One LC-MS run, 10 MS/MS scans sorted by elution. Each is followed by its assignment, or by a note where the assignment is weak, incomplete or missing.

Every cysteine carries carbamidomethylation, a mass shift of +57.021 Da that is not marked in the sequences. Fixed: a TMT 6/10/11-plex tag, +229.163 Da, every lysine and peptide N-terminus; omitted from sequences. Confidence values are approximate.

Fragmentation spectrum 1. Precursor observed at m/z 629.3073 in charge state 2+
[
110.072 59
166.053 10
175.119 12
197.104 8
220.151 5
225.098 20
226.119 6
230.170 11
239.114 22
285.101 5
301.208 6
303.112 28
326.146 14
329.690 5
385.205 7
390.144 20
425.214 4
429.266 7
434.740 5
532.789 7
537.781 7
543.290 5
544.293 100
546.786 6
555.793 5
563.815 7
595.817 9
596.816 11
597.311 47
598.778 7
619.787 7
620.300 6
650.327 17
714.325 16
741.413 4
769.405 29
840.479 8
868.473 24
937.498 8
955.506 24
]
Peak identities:
166.053	y1
303.112	y2
390.144	y3
714.325	y6
301.208	b1
429.266	b2
544.293	b3
769.405	b5
868.473	b6
955.506	b7
546.786	b8++
239.114	y2-CH4SO
285.101	y2-H2O
326.146	y3-CH4SO
425.214	y4-CH4SO
650.327	y6-CH4SO
937.498	b7-H2O
537.781	b8-H2O++
741.413	a5
840.479	a6
597.311	p-CH4SO++
620.300	p-H2O++
197.104	internal SH-CO
225.098	internal SH
226.119	internal PQ
110.072	immonium H
230.170	tag ion
Putative peptide: AQDPQVSHM[Oxidation] [99%]
Modifications: oxidation on M9 | Formula: C49[13C]4H85N14[15N]O18S

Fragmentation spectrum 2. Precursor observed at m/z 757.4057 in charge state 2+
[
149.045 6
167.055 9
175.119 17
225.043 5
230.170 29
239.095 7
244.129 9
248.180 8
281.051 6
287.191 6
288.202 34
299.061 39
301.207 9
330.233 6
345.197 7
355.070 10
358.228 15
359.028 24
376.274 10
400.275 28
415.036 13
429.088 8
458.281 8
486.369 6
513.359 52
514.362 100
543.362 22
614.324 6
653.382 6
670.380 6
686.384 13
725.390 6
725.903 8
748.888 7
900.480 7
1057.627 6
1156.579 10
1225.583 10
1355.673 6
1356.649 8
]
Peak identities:
175.119	y1
614.324	y5
1156.579	y10
287.191	b1
358.228	b2
900.480	b7
330.233	a2
748.888	p-NH3++
230.170	tag ion
Putative peptide: GAPTNVMPEVNR [80%]

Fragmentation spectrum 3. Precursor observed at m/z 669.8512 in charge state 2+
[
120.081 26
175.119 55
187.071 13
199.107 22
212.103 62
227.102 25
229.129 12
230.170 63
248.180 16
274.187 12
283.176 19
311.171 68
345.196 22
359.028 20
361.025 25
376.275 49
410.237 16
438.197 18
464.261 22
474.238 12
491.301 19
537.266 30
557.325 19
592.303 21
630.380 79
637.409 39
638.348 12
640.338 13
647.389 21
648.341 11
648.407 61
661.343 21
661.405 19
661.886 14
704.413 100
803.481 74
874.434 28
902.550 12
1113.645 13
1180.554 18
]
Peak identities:
175.119	y1
464.261	y4
345.196	b1
474.238	b2
874.434	b6
229.129	y2-NH3
120.081	immonium F
230.170	tag ion
Putative peptide: DETLGEFAAR as its M+1 isotope [65%]

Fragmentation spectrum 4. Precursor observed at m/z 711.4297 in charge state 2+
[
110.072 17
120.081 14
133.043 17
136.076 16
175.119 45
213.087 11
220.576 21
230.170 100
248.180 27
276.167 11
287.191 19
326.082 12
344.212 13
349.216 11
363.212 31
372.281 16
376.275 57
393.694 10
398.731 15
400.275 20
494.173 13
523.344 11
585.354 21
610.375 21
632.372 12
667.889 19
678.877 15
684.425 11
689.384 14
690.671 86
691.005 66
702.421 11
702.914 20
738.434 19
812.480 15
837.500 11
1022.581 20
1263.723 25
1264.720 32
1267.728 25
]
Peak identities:
376.275	y1
523.344	y2
610.375	y3
738.434	y4
837.500	y5
1022.581	y7
287.191	b1
400.275	b2
585.354	b4
684.425	b5
812.480	b6
372.281	a2
702.421	p-H2O++
702.914	p-NH3++
120.081	immonium F
230.170	tag ion
Putative peptide: GIGQVQSFK [99%]
Modifications: only the fixed ones | Formula: C59[13C]8H110N14[15N]2O17

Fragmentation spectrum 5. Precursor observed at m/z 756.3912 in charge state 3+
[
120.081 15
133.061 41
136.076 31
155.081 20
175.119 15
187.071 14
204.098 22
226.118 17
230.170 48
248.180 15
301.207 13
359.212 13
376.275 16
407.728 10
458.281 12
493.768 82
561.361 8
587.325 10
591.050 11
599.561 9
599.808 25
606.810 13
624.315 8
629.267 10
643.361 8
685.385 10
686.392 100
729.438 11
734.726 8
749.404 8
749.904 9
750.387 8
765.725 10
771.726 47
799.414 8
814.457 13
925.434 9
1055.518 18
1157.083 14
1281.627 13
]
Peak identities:
175.119	y1
629.267	y5
493.768	y6++
599.808	y8++
301.207	b1
561.361	b3
1281.627	b10
750.387	p-H2O+++
120.081	immonium F
136.076	immonium Y
230.170	tag ion
Putative peptide: AFISSGYNPDKPMED[Dehydrated]R [20%]; alternatively AFISSGYNPDKPME[Dehydrated]DR [15%]
The peaks do not settle the modification site.

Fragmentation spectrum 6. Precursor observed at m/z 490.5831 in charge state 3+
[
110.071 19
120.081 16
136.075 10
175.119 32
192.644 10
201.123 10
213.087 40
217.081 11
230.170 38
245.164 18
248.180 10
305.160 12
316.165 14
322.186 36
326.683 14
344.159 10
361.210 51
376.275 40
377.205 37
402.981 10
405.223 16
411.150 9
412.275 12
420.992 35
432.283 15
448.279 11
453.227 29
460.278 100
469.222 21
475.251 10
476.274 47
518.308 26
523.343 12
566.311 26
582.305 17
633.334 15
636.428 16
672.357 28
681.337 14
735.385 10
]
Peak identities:
175.119	y1
322.186	y2
469.222	y3
582.305	y4
361.210	b1
460.278	b2
672.357	b4
305.160	y2-NH3
405.223	y3-CH4SO
518.308	y4-CH4SO
633.334	y5-CH4SO
432.283	a2
120.081	immonium F
230.170	tag ion
Putative peptide: MVPDTDLM[Oxidation]FR [75%]; alternatively M[Oxidation]VPDTDLMFR [20%]
The peaks do not settle the modification site.

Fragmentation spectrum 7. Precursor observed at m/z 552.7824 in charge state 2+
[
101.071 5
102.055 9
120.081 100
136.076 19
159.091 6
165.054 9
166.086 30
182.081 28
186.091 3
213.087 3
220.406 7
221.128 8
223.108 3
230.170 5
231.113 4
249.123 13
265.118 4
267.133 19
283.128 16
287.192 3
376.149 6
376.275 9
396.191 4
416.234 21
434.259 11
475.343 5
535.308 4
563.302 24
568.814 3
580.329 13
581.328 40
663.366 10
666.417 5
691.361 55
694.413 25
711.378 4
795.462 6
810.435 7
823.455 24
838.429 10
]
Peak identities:
166.086	y1
267.133	y2
287.192	b1
416.234	b2
563.302	b3
691.361	b4
838.429	b5
249.123	y2-H2O
396.191	y3-H2O
535.308	a3
663.366	a4
810.435	a5
101.071	immonium Q
102.055	immonium E
120.081	immonium F
230.170	tag ion
Putative peptide: GEFQFTF [99%]
Modifications: only the fixed ones | Formula: C51[13C]4H74N9[15N]O14

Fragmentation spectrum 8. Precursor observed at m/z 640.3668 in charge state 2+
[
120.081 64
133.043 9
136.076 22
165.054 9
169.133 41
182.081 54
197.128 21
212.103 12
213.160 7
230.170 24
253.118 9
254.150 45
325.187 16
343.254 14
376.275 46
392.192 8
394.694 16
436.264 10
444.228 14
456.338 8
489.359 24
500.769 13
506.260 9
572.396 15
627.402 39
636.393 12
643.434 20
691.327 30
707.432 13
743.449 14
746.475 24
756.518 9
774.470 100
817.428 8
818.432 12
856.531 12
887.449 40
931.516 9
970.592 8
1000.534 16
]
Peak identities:
182.081	y1
253.118	y2
506.260	y5
343.254	b1
456.338	b2
627.402	b5
774.470	b6
970.592	b8
746.475	a6
254.150	internal PVG
325.187	internal PVGA
120.081	immonium F
136.076	immonium Y
230.170	tag ion
Putative peptide: IIGGGFPVGAY [99%]
Modifications: only the fixed ones | Formula: C59[13C]4H95N12[15N]O15

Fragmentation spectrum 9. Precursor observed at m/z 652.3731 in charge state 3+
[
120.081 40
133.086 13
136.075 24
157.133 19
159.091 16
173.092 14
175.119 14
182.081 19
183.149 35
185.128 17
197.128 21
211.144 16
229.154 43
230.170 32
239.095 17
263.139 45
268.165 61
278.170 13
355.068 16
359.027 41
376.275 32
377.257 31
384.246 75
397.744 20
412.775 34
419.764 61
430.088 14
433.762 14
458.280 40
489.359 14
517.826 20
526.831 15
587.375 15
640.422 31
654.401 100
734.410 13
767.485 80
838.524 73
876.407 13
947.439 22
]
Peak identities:
175.119	y1
876.407	y8
947.439	y9
640.422	b4
230.170	tag ion
Putative peptide: TLPVLAALADDASLAER [70%]

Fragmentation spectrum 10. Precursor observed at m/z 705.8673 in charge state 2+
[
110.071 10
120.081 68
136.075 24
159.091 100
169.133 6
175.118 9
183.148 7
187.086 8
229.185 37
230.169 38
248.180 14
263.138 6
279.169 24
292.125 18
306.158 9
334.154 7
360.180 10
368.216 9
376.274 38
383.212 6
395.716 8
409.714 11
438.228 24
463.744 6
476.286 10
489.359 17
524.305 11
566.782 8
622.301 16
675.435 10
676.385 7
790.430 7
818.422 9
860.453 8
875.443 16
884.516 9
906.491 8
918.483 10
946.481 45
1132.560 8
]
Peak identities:
279.169	y2
622.301	b4
818.422	b6
875.443	b7
946.481	b8
1132.560	b9
790.430	a6
918.483	a8
306.158	internal WF-CO
334.154	internal WF
120.081	immonium F
136.075	immonium Y
159.091	immonium W
230.169	tag ion
Putative peptide: DGYGPVGAWFL [99%]
Modifications: only the fixed ones | Formula: C66[13C]4H96N13[15N]O17

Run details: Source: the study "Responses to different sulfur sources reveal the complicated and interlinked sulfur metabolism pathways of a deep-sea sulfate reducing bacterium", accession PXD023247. The sample comes from Oceanidesulfovibrio marinus. Digested with trypsin. Instrument: Q Exactive Plus, HCD.